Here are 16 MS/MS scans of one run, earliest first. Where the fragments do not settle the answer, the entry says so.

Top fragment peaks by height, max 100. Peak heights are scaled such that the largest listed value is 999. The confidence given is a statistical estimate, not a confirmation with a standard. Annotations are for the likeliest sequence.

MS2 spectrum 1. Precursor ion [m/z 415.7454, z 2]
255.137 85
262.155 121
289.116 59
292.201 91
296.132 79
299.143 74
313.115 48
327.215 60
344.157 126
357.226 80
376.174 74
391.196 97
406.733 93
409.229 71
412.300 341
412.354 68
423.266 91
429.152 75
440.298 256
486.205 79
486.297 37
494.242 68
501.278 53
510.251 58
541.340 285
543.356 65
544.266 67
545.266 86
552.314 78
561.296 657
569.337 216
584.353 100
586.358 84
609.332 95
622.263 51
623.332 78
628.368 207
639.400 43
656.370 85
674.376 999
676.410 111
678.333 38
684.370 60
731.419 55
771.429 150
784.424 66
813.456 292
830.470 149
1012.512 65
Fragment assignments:
262.155  y2
391.196  y3
561.296  y5
674.376  y6
327.215  b3
440.298  b4
569.337  b5
656.370  b6
544.266  y5-NH3
423.266  b4-NH3
552.314  b5-NH3
412.300  a4
406.733  p-H2O 2+
Candidates, best first:
  RLGLESR | fairly high
Observed mass: 829.476 Da
Order not fixed by the main ion series: none

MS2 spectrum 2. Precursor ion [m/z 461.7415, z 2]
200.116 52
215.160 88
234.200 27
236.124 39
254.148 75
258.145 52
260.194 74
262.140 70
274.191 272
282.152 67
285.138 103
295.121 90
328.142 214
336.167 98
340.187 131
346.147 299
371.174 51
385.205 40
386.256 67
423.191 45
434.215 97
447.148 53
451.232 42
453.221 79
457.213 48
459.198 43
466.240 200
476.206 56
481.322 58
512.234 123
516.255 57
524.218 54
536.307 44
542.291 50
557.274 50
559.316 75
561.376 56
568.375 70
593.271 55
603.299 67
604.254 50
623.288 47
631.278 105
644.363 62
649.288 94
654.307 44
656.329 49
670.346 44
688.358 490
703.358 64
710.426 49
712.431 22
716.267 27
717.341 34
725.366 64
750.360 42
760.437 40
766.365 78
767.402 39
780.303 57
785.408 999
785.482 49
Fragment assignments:
559.316  y5
688.358  y6
785.408  y7
649.288  b6
542.291  y5-NH3
670.346  y6-H2O
767.402  y7-H2O
346.147  b3-H2O
516.255  b5-H2O
631.278  b6-H2O
336.167  a3
453.221  p-NH3 2+
340.187  int(PEI)
385.205  int(IGDV)
512.234  int(PEIGD)
Candidates, best first:
  HPEIGDVR | fairly high
Observed mass: 921.468 Da
Order not fixed by the main ion series: I4-D6, V7-R8

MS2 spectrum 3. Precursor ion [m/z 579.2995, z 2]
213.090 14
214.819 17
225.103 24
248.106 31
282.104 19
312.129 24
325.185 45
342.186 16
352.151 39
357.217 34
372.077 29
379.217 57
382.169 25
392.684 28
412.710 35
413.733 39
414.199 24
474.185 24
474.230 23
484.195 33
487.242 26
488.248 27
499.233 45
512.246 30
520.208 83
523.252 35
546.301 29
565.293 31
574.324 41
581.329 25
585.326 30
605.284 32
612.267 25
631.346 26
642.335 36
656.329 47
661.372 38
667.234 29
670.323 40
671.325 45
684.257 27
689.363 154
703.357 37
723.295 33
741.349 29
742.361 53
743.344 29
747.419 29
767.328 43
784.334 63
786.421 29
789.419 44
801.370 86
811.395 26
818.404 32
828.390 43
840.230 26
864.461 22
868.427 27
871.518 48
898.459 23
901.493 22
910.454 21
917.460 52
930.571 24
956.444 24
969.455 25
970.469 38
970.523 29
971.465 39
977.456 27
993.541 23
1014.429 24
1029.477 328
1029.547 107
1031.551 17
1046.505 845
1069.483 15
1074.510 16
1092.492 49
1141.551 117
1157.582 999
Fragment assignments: nothing assigned
Candidates, best first: no reliable match
Observed mass: 1156.584 Da

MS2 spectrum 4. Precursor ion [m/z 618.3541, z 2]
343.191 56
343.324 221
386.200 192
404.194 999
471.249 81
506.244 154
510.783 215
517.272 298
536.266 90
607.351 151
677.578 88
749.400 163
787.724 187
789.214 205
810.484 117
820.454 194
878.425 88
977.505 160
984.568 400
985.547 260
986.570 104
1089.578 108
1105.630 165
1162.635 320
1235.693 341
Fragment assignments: nothing assigned
Candidates, best first: unidentified
Observed mass: 1234.694 Da

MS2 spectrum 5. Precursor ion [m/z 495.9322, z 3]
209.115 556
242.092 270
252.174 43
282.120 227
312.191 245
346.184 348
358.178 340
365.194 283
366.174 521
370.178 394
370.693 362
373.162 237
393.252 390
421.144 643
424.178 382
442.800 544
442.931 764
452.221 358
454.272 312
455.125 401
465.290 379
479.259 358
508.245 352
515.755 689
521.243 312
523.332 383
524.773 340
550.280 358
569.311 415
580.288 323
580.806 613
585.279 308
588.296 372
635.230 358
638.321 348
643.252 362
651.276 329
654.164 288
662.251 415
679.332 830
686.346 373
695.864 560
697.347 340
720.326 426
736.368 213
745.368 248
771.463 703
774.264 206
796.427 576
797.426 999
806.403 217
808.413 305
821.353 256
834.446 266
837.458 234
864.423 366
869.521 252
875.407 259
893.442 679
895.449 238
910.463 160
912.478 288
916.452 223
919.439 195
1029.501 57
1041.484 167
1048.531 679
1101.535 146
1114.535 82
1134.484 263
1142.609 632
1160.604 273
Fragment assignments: nothing assigned
Candidates, best first: none found
Observed mass: 1484.775 Da

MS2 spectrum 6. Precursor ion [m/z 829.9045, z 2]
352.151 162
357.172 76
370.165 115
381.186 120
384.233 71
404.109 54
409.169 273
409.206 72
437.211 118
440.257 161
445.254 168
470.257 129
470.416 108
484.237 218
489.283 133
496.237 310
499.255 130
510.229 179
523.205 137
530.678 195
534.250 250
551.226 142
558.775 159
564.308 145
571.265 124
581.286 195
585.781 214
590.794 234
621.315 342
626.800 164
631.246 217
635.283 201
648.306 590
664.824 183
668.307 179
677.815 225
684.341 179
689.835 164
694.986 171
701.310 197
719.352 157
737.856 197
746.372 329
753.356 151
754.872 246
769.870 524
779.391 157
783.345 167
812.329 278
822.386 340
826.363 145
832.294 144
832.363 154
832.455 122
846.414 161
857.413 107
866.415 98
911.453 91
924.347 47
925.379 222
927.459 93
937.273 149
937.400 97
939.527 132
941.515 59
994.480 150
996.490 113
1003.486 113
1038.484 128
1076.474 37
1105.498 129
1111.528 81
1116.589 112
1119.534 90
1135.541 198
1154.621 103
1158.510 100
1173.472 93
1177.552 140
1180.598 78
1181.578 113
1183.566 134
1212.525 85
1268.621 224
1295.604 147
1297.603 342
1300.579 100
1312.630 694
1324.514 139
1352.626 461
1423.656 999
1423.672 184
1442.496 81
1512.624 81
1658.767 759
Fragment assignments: nothing assigned
Candidates, best first: no confident match
Observed mass: 1657.794 Da

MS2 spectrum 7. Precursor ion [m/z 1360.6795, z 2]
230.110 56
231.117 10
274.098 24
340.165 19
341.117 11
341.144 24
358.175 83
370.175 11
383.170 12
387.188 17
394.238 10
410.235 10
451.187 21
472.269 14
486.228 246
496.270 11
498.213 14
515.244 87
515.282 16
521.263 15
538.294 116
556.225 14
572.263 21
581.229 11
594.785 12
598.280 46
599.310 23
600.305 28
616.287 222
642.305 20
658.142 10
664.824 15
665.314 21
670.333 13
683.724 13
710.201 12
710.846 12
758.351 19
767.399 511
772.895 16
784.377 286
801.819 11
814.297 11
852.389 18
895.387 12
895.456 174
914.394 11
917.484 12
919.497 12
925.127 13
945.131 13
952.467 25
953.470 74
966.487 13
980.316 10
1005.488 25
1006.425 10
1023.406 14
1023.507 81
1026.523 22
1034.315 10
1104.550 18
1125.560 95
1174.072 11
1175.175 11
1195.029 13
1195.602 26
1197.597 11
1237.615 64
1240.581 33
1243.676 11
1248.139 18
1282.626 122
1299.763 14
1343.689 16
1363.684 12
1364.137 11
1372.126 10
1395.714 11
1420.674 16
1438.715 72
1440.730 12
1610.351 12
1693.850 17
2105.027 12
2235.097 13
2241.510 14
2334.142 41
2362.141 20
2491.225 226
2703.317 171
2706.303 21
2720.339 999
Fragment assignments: nothing assigned
Candidates, best first: unassigned
Observed mass: 2719.344 Da

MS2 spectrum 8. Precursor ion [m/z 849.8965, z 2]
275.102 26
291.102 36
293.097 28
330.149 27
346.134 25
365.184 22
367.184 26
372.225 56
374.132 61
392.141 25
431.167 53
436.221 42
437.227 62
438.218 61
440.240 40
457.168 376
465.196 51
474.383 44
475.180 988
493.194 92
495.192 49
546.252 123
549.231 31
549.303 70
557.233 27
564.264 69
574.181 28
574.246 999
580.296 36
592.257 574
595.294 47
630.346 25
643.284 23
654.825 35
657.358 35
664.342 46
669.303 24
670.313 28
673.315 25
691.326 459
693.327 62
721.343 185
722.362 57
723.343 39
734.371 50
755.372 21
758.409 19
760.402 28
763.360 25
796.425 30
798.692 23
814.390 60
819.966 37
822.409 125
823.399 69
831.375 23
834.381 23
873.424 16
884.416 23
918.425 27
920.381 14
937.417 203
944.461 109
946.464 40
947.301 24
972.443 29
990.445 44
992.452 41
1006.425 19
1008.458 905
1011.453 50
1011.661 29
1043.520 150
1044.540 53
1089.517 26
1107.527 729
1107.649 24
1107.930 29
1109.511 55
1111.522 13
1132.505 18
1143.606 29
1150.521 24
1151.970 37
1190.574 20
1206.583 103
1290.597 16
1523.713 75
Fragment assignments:
365.184  y3
722.362  y7
1109.511  y10
1206.583  y11
549.231  y6-NH3
546.252  y10-H2O 2+
Candidates, best first:
  GNSPHPMQQRGGSMSK | low
Observed mass: 1697.778 Da

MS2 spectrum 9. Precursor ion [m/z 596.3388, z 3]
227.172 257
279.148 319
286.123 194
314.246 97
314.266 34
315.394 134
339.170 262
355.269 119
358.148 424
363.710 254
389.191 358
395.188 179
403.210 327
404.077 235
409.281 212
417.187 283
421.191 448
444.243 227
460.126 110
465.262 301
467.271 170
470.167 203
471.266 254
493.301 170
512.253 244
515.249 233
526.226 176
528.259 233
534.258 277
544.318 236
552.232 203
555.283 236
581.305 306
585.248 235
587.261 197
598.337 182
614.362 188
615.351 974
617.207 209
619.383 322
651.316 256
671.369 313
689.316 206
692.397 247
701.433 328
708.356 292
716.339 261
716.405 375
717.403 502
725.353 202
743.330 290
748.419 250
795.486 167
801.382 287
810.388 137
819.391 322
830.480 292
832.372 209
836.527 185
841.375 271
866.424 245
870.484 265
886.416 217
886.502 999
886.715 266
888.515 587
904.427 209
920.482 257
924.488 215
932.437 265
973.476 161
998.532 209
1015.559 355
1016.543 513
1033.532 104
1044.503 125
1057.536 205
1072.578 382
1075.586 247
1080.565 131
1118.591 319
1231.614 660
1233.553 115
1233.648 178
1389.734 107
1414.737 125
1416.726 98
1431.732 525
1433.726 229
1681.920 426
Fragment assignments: nothing assigned
Candidates, best first: unknown
Observed mass: 1785.995 Da

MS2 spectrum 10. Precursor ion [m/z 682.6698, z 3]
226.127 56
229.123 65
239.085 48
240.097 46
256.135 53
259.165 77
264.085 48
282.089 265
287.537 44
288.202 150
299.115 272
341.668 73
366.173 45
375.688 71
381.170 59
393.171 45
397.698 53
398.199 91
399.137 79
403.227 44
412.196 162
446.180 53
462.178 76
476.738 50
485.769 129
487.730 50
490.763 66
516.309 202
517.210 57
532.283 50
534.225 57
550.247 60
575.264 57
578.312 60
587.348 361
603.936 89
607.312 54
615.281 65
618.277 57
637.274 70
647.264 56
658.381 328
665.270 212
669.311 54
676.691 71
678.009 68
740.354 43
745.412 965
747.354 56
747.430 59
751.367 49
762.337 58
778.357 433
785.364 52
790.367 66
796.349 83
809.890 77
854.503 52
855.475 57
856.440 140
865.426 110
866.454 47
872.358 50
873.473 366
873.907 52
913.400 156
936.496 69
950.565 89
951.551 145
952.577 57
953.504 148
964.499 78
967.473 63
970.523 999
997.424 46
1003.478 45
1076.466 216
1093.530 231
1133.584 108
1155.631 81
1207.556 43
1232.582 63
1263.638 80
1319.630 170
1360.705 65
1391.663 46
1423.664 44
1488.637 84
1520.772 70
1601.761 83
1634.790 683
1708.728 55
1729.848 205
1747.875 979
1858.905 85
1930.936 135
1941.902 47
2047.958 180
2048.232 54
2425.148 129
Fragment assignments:
288.202  y2
873.473  y7
970.523  y8
485.769  y8 2+
751.367  y13 2+
1076.466  b10
856.440  y7-NH3
953.504  y8-NH3
Candidates, best first:
  GRMEAAPFDTPDVEELLR | low
Observed mass: 2044.988 Da

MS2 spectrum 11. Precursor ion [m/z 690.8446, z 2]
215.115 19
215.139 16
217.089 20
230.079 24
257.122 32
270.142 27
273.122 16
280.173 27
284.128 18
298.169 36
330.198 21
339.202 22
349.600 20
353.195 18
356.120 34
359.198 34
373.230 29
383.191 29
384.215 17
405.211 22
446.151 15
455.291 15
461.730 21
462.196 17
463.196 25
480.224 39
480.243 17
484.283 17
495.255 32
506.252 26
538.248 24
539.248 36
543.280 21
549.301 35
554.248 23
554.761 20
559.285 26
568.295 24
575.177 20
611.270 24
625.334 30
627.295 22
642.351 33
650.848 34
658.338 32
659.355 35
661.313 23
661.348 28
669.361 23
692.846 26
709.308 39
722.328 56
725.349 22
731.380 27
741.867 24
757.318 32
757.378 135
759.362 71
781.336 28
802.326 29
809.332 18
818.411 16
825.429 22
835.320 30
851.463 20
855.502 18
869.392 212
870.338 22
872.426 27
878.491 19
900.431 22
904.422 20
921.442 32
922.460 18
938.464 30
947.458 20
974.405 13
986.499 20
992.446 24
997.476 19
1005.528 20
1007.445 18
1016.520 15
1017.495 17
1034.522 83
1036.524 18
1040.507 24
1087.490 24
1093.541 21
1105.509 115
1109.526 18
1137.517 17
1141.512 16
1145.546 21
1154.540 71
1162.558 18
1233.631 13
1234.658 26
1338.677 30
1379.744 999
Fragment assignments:
359.198  y3
506.252  y4
722.328  y6
869.392  y7
659.355  b7
495.255  b6-NH3
Candidates, best first:
  AGVNGLFTDFPDK | very low
Observed mass: 1379.675 Da

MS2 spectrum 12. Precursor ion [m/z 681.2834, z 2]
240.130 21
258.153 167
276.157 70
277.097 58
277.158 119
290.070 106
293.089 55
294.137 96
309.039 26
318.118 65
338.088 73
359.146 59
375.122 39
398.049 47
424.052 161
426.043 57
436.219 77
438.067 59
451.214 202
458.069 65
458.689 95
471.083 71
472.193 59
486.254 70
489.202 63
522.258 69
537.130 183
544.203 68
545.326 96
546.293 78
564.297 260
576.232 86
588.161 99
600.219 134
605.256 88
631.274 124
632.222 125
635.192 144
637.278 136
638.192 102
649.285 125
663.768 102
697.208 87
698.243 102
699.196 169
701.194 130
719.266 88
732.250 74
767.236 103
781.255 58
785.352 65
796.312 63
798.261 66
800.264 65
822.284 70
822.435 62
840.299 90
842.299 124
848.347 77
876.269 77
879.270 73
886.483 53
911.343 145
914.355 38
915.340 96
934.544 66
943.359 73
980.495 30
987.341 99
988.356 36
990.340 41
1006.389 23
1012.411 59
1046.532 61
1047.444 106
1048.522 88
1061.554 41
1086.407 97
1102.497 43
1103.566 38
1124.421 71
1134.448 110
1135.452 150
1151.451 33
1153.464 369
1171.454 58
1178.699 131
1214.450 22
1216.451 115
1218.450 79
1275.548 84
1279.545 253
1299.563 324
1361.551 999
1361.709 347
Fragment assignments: nothing assigned
Candidates, best first: unassigned
Observed mass: 1360.552 Da

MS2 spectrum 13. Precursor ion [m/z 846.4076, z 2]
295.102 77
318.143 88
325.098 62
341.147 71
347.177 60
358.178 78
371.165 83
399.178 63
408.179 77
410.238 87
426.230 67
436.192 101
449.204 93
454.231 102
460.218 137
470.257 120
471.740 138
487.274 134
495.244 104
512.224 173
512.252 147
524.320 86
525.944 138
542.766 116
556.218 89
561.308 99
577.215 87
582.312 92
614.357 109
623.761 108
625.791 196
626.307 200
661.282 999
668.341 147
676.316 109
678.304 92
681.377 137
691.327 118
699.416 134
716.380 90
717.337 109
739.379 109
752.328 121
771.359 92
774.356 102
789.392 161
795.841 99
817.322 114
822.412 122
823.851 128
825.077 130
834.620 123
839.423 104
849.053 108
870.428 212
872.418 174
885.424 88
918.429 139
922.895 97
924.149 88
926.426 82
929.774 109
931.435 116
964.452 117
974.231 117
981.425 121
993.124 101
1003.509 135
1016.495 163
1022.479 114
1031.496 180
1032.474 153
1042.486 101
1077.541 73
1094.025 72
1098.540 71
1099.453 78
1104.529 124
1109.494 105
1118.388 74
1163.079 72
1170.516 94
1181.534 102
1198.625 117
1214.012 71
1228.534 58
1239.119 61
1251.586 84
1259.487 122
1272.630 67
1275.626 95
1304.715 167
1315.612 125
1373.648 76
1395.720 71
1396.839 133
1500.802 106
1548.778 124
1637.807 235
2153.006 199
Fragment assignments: nothing assigned
Candidates, best first: unknown
Observed mass: 1690.801 Da

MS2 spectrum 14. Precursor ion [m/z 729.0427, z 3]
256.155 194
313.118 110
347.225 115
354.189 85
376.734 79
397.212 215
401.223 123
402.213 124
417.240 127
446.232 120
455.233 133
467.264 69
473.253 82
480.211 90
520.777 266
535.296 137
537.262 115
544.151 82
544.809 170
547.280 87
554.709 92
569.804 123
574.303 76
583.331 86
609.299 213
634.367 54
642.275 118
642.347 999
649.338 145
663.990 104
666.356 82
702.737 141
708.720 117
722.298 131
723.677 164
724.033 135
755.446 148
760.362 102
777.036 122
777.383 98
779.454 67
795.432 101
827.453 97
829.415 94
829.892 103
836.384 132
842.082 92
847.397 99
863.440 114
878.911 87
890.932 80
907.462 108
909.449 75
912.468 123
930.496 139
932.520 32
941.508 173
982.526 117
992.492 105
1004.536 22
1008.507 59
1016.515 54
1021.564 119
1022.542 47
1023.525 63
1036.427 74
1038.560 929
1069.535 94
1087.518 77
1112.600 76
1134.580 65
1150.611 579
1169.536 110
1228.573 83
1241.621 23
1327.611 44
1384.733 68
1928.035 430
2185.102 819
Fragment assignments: nothing assigned
Candidates, best first: unknown
Observed mass: 2184.106 Da

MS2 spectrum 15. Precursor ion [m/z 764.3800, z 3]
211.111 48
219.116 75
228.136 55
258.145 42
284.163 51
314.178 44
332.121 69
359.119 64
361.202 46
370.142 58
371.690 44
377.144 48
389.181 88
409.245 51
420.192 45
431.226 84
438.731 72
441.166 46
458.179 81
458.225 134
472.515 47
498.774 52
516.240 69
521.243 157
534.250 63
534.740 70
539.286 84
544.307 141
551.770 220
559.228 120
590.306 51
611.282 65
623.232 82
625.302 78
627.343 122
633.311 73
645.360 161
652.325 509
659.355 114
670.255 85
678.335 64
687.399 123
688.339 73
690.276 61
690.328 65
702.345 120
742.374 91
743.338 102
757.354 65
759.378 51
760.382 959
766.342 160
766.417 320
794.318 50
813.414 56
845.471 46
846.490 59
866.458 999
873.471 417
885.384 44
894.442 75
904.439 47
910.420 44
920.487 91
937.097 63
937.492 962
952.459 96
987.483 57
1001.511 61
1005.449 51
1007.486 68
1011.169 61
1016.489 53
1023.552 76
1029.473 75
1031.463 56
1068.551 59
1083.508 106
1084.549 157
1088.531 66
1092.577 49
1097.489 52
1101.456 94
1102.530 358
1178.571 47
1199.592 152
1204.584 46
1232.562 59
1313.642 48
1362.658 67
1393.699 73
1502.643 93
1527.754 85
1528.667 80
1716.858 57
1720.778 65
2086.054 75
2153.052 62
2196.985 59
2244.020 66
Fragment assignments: nothing assigned
Candidates, best first: not identified
Observed mass: 2290.118 Da

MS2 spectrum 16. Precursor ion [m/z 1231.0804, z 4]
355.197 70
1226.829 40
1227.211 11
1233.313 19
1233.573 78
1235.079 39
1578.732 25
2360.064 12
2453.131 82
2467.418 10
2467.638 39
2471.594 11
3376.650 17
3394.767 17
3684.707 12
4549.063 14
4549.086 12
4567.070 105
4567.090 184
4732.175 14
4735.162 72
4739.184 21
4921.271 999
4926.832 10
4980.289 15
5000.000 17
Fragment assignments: nothing assigned
Candidates, best first: unknown
Observed mass: 4920.292 Da

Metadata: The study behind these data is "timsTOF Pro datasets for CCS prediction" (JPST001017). Organism: Escherichia coli. Recorded for this sample: run type: fraction series; extract: tryptic digest, SCX StageTip fractionation; fraction: SCX fraction 1. Proteolytic enzyme: trypsin. Tandem mass spectra were obtained on timsTOF Pro.